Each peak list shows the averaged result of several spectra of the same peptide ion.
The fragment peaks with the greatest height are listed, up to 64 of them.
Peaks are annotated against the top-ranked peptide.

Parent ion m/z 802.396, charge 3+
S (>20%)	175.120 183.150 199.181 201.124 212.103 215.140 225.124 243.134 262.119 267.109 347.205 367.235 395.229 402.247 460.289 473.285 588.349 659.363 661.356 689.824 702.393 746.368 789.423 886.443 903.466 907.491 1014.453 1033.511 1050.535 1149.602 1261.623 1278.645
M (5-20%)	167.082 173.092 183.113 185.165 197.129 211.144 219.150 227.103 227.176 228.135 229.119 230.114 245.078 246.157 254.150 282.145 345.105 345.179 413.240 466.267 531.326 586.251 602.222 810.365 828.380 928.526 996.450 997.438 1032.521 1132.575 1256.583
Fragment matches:
TA internal: 173.092
y1: 175.120
EV-28 internal: 201.124
a2: 215.140
b2-18: 225.124
EV internal: 229.119
b2: 243.134
y2: 246.157
FN internal: 262.119
b3-18: 282.145
DND internal: 345.105
y3: 347.205
b4: 413.240
y4: 460.289
b5-18: 466.267
y5: 531.326
y6: 588.349
y7: 702.393
y8: 789.423
b8-18: 810.365
b8: 828.380
y9-17: 886.443
y9: 903.466
b9-18: 996.450
b9-17: 997.438
b9: 1014.453
y10-18: 1032.521
y10-17: 1033.511
y10: 1050.535
y11-17: 1132.575
y11: 1149.602
b11: 1256.583
y12-17: 1261.623
y12: 1278.645
Best candidate: ELGIADNDWIEVFNSNGALTAR [very high, 99%]
Mods: none | Elemental formula: C105H161N29O36 | Bonds covered: 16 of 21 | Order taken from the database: E1-L2, G3-I4, A5-D8

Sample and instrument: Sample from Escherichia coli. How were the ions fragmented? By HCD.